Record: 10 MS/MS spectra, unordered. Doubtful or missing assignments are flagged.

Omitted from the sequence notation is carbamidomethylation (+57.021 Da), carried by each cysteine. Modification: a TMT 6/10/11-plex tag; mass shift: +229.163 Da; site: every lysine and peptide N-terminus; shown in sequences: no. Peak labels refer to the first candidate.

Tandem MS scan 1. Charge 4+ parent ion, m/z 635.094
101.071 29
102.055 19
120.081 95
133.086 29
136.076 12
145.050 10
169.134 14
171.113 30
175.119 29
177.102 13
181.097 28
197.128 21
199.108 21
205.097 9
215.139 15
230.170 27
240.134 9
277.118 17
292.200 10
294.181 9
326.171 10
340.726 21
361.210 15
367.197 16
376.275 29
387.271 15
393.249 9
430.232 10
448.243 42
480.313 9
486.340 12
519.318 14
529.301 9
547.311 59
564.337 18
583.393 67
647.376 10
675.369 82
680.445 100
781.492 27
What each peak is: none made
Peptide call: no peptide assigned

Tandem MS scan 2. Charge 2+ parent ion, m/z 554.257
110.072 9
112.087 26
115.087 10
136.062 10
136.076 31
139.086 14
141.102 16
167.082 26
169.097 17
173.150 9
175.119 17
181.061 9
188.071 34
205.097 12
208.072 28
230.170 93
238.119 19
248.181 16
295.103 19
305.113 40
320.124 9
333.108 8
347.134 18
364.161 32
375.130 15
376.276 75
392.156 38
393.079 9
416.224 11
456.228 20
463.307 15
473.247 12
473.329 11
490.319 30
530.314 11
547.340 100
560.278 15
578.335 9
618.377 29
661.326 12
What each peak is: 175.119 y1; 560.278 y5; 547.340 b3-98; 110.072 imm H; 112.087 imm R-17; 230.170 tag ion
Peptide call: T(+79.97)HPSSNR (prob. 90%)
Calculated mass: 1106.5073 Da

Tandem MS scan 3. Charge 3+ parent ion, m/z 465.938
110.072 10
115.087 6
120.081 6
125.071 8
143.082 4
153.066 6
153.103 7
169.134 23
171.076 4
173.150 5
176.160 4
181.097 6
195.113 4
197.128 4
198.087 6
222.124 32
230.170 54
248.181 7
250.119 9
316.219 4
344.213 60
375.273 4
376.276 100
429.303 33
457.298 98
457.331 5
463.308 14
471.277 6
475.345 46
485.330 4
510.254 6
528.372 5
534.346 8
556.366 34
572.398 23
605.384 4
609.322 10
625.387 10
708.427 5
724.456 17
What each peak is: 376.276 y1; 475.345 y2; 572.398 y3; 344.213 b1; 457.298 b2; 556.366 b3; 457.331 y2-18; 625.387 b4-18; 316.219 a1; 429.303 a2; 528.372 a3; 169.134 PV-28 internal; 197.128 PV internal; 230.170 tag ion
Peptide call: NIVST(+79.97)PVK (prob. 65%) or NIVS(+79.97)TPVK (prob. 35%)
Positional isomers that this scan does not fully resolve.

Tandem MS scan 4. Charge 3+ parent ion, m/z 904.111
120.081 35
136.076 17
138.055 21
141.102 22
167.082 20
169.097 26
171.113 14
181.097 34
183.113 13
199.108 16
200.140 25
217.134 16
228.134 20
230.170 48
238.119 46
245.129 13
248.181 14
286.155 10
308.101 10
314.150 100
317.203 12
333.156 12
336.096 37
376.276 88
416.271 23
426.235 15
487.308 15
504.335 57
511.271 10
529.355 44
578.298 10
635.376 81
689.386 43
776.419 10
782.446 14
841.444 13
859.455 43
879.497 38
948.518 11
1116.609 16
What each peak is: none made
Peptide call: unknown

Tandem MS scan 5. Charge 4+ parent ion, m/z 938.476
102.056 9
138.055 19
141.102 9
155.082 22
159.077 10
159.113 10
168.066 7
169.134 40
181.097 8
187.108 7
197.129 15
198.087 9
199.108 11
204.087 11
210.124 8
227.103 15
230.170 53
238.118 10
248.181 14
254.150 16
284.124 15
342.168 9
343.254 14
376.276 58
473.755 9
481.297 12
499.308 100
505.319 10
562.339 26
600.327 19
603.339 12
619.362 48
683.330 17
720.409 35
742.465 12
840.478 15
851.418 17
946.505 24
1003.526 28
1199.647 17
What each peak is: none made
Peptide call: not identified

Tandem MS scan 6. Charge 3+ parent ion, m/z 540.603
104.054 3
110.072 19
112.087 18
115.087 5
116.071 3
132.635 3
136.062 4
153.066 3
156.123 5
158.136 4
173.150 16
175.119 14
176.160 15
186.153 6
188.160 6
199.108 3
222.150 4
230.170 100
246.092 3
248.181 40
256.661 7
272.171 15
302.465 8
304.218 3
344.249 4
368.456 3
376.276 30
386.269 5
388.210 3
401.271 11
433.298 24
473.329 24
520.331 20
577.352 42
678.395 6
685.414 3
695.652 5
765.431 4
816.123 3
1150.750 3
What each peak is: 376.276 y1; 433.298 y2; 520.331 y3; 577.352 y4; 678.395 y5; 765.431 y6; 222.150 b2^2; 256.661 b3-98^2; 104.054 imm M; 112.087 imm R-17; 230.170 tag ion
Peptide call: GRS(+79.97)MNSTGSGK (prob. 90%) or GRSMNS(+79.97)TGSGK (prob. 10%)
Positional isomers that this scan does not fully resolve.
Calculated mass: 1618.7904 Da

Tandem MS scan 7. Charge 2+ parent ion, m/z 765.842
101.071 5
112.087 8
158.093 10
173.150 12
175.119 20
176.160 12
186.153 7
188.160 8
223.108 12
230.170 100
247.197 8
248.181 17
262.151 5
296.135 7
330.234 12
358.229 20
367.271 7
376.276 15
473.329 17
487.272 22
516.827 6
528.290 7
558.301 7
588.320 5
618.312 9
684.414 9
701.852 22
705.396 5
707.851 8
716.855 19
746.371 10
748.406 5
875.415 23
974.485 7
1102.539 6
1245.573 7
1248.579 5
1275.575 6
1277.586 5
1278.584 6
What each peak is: 175.119 y1; 262.151 y2; 358.229 b1; 487.272 b2; 618.312 b3; 746.371 b4; 875.415 b5; 974.485 b6; 1102.539 b7; 158.093 y1-17; 558.301 y5-98; 330.234 a1; 716.855 prec-98^2; 101.071 imm Q; 112.087 imm R-17; 230.170 tag ion
Peptide call: QEMQEVQS(+79.97)SR (prob. 85%) or QEMQEVQSS(+79.97)R (prob. 15%)
Positional isomers that this scan does not fully resolve.
Calculated mass: 1529.6748 Da

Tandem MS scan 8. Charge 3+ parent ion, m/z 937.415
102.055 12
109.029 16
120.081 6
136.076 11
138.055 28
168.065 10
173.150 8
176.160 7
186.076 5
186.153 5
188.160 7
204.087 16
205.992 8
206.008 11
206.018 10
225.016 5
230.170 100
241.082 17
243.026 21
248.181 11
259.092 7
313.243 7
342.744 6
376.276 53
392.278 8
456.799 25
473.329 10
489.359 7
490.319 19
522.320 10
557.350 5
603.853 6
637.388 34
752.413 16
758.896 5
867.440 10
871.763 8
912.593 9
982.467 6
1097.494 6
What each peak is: 376.276 y1; 490.319 y2; 637.388 y3; 752.413 y4; 867.440 y5; 982.467 y6; 1097.494 y7; 342.744 b2^2; 392.278 b3^2; 912.593 b4; 456.799 b4^2; 522.320 b5^2; 603.853 b6^2; 102.055 imm E; 120.081 imm F; 136.076 imm Y; 230.170 tag ion
Peptide call: PKVEMYS(+79.97)GS(+79.97)DDDDDFNK as its M+1 isotope (prob. 95%)
Calculated mass: 2808.2211 Da

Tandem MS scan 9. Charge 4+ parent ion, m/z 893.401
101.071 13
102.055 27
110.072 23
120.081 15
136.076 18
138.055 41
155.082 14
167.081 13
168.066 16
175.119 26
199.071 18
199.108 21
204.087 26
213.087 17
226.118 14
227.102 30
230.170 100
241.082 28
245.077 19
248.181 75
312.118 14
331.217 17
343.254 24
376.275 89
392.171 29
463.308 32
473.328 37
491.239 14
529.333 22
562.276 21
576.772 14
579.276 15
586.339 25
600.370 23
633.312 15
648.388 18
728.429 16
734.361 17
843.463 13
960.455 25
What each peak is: none made
Peptide call: not identified

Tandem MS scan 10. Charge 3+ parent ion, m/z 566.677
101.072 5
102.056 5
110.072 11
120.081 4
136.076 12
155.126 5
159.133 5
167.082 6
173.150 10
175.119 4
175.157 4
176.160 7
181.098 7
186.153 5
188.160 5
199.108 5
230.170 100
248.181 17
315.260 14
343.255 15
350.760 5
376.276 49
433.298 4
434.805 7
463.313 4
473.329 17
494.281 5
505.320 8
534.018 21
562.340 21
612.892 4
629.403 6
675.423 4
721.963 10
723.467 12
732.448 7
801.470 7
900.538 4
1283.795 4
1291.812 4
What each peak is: 376.276 y1; 505.320 y2; 562.340 y3; 675.423 y4; 732.448 y5; 343.255 b1; 350.760 b2^2; 801.470 y6-98; 900.538 y7-98; 629.403 y8-98^2; 434.805 b4-98^2; 463.313 b5-98^2; 612.892 b8-98^2; 315.260 a1; 534.018 prec-98^3; 102.056 imm E; 230.170 tag ion
Peptide call: IKVS(+79.97)GLGEK (prob. 99%)
Calculated mass: 1697.0097 Da

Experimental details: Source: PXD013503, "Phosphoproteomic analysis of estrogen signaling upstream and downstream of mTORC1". Biological source: Homo sapiens. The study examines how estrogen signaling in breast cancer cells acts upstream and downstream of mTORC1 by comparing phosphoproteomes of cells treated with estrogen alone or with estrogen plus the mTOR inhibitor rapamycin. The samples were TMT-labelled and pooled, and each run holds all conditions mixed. Acquired on Q Exactive.